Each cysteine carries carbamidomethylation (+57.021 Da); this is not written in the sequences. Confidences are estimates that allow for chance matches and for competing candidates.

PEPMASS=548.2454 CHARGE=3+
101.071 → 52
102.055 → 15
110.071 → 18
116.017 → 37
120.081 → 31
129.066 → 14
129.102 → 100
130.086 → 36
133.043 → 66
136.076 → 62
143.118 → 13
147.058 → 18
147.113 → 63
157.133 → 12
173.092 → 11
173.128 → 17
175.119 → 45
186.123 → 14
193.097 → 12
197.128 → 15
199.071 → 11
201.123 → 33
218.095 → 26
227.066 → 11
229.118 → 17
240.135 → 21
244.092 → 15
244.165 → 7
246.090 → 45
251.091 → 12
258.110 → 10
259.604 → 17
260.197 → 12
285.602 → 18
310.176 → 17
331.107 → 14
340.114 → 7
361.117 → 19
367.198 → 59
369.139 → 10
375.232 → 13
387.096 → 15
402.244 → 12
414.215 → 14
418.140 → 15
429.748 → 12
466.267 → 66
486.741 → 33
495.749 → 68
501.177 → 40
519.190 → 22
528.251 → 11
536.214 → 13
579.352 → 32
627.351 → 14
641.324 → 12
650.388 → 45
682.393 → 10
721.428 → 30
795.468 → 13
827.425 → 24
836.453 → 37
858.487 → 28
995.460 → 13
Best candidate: (+43.01)-MADGTCQDAAIVGYK (confidence 0.99)
Mods: carbamylation on the N-terminus
Elemental formula: C67H107N19O25S2
Share of listed intensity explained: 54%
Backbone bonds with an ion: 12 of 14
Protein match: Profilin-1 (PFN1, P07737)
Protein's organism: Homo sapiens
Observed mass: 1641.714 Da
Order not fixed by the main ion series: M1-A2, C6-Q7
Peak identities:
m/z 129.10: y1-H2O
m/z 133.04: imm C(cam)
m/z 466.27: y4
m/z 147.11: y1
m/z 136.08: imm Y
m/z 367.20: y3
m/z 101.07: imm Q
m/z 650.39: y6
m/z 246.09: b2
m/z 501.18: b5-H2O
m/z 836.45: y8
m/z 130.09: y1-NH3
m/z 579.35: y5
m/z 721.43: y7
m/z 218.10: a2
m/z 519.19: b5
m/z 361.12: b3
m/z 147.06: a1
m/z 310.18: y2
m/z 244.09: int ADG
m/z 418.14: b4
m/z 258.11: int DAA

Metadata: Sample: Homo sapiens. Sample details: run type: fraction series; strain: MHCC97H; material: cells; health: hepatocellular carcinoma; method: Q Exactive, data-dependent LC-MS/MS. Fragmentation by HCD.